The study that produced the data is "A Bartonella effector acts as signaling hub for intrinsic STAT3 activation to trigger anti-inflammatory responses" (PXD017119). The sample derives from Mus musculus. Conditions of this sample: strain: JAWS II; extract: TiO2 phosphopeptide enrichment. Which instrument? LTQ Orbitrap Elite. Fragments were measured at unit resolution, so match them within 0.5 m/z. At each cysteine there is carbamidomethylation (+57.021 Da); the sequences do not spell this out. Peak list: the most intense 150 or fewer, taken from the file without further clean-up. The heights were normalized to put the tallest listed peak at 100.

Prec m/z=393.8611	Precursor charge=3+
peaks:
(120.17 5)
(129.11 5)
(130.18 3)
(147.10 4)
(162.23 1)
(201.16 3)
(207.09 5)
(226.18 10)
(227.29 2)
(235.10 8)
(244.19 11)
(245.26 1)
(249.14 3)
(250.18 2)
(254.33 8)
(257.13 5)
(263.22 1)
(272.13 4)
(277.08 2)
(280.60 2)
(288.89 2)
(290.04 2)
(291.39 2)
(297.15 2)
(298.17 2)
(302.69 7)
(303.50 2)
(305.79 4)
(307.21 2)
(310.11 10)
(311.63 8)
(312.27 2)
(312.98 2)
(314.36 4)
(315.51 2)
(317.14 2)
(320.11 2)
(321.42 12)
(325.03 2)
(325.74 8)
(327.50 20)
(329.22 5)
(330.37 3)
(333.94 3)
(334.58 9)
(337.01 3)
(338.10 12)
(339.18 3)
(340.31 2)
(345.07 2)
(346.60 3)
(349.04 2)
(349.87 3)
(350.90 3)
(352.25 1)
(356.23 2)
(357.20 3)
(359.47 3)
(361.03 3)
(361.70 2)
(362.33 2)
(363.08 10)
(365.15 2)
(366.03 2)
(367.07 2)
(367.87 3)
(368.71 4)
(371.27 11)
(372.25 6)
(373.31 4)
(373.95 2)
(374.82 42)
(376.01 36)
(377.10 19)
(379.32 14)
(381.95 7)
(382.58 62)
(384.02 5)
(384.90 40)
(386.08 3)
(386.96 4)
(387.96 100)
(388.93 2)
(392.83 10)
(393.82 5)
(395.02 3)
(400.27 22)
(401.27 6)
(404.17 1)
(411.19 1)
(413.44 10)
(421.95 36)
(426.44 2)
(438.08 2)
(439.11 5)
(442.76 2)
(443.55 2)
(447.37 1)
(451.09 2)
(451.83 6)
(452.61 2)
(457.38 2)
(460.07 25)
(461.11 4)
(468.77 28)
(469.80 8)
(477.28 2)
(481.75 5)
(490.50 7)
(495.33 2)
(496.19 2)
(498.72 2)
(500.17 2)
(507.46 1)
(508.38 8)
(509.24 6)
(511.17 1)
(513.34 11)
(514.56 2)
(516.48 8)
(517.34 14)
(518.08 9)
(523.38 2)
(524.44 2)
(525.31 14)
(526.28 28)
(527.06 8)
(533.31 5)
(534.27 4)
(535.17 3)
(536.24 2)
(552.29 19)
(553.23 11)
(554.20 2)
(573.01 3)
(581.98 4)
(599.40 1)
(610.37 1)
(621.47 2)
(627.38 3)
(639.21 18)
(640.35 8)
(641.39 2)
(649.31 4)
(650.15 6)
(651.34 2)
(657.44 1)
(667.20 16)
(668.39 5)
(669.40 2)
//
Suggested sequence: KLIGDQS[Phospho]NPK (favoured, 65%) or another sequence or form (outside chance, 35%)
Peak labels:
147.10  y1
226.18  y2-H2O
244.19  y2
384.90  y6++
387.96  prec-H2O+++
413.44  y7++
517.34  b9++ or y9-H2O++
525.31  y4
526.28  y9++